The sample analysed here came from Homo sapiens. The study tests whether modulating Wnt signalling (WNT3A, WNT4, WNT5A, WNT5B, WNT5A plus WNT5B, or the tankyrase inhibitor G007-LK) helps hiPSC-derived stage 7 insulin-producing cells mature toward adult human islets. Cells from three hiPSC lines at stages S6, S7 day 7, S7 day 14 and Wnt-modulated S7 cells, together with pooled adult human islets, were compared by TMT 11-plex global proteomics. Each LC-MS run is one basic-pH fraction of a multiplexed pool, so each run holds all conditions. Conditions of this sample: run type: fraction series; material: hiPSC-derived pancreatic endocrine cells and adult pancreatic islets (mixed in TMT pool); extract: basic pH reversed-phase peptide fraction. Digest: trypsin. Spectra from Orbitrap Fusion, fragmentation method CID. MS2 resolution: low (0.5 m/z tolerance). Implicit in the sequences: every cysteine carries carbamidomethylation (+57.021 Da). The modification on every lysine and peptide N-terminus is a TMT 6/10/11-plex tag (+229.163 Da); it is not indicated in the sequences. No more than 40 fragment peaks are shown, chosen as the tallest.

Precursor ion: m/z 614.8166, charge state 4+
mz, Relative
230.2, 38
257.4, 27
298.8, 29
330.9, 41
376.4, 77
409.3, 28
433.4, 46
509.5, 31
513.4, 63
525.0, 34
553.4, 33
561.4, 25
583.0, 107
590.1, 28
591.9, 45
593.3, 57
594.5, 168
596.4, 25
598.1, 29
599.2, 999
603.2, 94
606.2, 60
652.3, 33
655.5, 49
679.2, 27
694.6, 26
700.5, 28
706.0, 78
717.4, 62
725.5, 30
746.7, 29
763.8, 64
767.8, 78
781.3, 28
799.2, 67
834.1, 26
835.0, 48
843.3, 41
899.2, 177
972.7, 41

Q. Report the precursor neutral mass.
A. (m/z − 1.00728) × 4 = 2455.237 Da.

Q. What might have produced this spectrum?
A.
1. YCVEEEEKAAEM[Oxidation]HK (99%)

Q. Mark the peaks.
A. 899.2 -> b11++; 376.4 -> y1; 799.2 -> b9++; 513.4 -> y2; 972.7 -> b12++; 652.3 -> b3; 553.4 -> b2

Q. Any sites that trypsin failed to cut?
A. n = 1; after K8.

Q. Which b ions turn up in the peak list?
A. b2, b3, b9, b11 and b12.